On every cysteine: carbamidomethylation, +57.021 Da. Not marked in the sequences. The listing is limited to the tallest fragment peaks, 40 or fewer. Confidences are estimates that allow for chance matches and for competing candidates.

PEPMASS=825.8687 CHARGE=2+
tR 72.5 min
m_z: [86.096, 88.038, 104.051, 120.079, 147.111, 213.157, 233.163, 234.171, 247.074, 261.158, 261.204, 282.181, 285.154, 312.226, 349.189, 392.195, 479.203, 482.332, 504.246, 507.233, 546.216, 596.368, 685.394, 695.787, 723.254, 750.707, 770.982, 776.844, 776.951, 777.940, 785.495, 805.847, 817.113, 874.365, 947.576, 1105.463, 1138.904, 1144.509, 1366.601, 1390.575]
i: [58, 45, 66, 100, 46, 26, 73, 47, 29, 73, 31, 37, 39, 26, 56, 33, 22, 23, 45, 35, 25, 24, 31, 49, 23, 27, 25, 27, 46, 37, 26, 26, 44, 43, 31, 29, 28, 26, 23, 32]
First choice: FIMDGEMSDYIMAK (prob. 0.90)
Mods: none
Calculated mass: 1649.7139 Da
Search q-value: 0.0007
Order not fixed by the main ion series: F1-I2, G5-I11, M12-A13
Fragment assignments: 147.111 -> y1, 349.189 -> y3, 1144.509 -> y10, 1390.575 -> y12, 695.787 -> y12++, 261.158 -> b2, 392.195 -> b3, 507.233 -> b4, 233.163 -> a2, 247.074 -> MD internal, 86.096 -> immonium L/I, 88.038 -> immonium D, 104.051 -> immonium M, 120.079 -> immonium F

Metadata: The sample analysed here came from Morus alba. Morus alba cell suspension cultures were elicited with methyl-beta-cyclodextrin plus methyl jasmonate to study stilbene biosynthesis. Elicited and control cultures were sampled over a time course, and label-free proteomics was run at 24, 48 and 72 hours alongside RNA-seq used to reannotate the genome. Conditions of this sample: material: suspension culture cells; extract: total protein, phenol extraction, tryptic digest; time: 24 h. The enzyme used for digestion was trypsin. Spectra were acquired by CID fragmentation; the instrument was 6550 iFunnel Q-TOF LC/MS.